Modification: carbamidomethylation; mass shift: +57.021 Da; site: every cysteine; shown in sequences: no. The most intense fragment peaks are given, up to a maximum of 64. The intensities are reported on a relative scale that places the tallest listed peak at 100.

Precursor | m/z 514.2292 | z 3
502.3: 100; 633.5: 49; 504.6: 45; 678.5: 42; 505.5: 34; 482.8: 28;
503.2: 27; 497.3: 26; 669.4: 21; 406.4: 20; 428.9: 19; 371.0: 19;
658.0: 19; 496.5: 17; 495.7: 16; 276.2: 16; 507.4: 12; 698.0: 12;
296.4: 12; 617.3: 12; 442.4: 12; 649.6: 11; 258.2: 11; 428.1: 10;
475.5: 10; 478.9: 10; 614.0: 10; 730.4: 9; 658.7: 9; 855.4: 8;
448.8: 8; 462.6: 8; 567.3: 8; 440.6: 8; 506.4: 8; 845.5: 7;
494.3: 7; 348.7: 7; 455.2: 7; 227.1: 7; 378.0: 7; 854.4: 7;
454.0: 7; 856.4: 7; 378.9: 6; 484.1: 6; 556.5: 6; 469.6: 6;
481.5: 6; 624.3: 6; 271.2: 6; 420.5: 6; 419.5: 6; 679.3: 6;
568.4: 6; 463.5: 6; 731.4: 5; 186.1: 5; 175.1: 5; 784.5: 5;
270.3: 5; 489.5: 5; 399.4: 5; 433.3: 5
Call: GKEDHEDLDPEEK (0.99)
Mods: none
Molecular formula: C63H97N17O28
Error: -2.0 ppm
Matched intensity: 45%
Backbone bonds with an ion: 10 of 12
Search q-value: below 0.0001
Neutral mass: 1539.666 Da
Residues whose order the peaks leave open: G1-K2, P10-E11
Peak assignments:
502.3: 100 <y4+>; 633.5: 49 <b11++>; 504.6: 45 <none>; 678.5: 42 <y11++>; 505.5: 34 <none>; 482.8: 28 <none>;
503.2: 27 <y4+ 13C>; 497.3: 26 <none>; 669.4: 21 <y11-H2O++>; 406.4: 20 <b7++>; 428.9: 19 <none>; 371.0: 19 <none>;
658.0: 19 <none>; 496.5: 17 <none>; 495.7: 16 <none>; 276.2: 16 <y2+>; 507.4: 12 <none>; 698.0: 12 <b12++>;
296.4: 12 <none>; 617.3: 12 <y5+>; 442.4: 12 <none>; 649.6: 11 <none>; 258.2: 11 <y2-H2O+>; 428.1: 10 <none>;
475.5: 10 <none>; 478.9: 10 <y8-H2O++>; 614.0: 10 <y10++>; 730.4: 9 <y6+>; 658.7: 9 <none>; 855.4: 8 <none>;
448.8: 8 <none>; 462.6: 8 <b8++>; 567.3: 8 <b5+>; 440.6: 8 <none>; 506.4: 8 <none>; 845.5: 7 <y7+>;
494.3: 7 <none>; 348.7: 7 <b6++>; 455.2: 7 <none>; 227.1: 7 <none>; 378.0: 7 <none>; 854.4: 7 <none>;
454.0: 7 <none>; 856.4: 7 <none>; 378.9: 6 <none>; 484.1: 6 <none>; 556.5: 6 <y9++>; 469.6: 6 <none>;
481.5: 6 <none>; 624.3: 6 <none>; 271.2: 6 <none>; 420.5: 6 <none>; 419.5: 6 <none>; 679.3: 6 <none>;
568.4: 6 <none>; 463.5: 6 <none>; 731.4: 5 <y6+ 13C>; 186.1: 5 <b2+>; 175.1: 5 <none>; 784.5: 5 <none>;
270.3: 5 <none>; 489.5: 5 <none>; 399.4: 5 <none>; 433.3: 5 <none>

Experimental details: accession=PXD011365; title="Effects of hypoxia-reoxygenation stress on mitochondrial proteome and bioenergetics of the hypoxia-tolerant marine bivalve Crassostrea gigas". The sample was prepared from Magallana gigas. Conditions of this sample: material: gill mitochondria; extract: phosphoprotein-enriched mitochondrial proteins. Proteins were subjected to digestion with trypsin. Expect fragment mass errors of up to 0.5 m/z.